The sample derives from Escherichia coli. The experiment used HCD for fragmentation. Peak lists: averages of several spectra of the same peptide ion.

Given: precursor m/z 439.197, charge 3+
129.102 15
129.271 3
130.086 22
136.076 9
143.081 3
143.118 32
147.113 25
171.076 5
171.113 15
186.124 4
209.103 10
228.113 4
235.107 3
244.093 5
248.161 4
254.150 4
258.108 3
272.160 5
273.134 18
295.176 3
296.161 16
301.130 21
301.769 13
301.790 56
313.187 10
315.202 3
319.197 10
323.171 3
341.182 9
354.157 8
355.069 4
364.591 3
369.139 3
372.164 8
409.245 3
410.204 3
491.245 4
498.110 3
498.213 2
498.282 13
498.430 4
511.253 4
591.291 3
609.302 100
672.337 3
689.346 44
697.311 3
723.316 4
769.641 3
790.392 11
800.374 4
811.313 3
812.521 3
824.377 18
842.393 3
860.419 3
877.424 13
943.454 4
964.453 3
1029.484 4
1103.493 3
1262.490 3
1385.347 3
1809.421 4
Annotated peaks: y1-H2O = 129.102; y1-NH3 = 130.086; a2 = 143.118; y1 = 147.113; b2 = 171.113; y4-NH3^2 = 209.103; internal GDA = 244.093; y2 = 248.161; b3-H2O = 254.150; b3 = 272.160; y3 = 319.197; b4-H3PO4 = 341.182; y5 = 491.245; y7 = 689.346; y8 = 790.392; y9 = 877.424
Rank 1: GLTS[+79.9663]STPTGDATK
Match probability: 55%
Other possibilities: GLT[+79.9663]SSTPTGDATK (confidence 25%); GLTSS[+79.9663]TPTGDATK (confidence 5%); GLTSST[+79.9663]PTGDATK (confidence 5%)
These differ only in where the modification sits.
Protein match: Acyl-coenzyme A dehydrogenase (fadE, Q47146)
Position in protein: 561-573
Protein's organism: Escherichia coli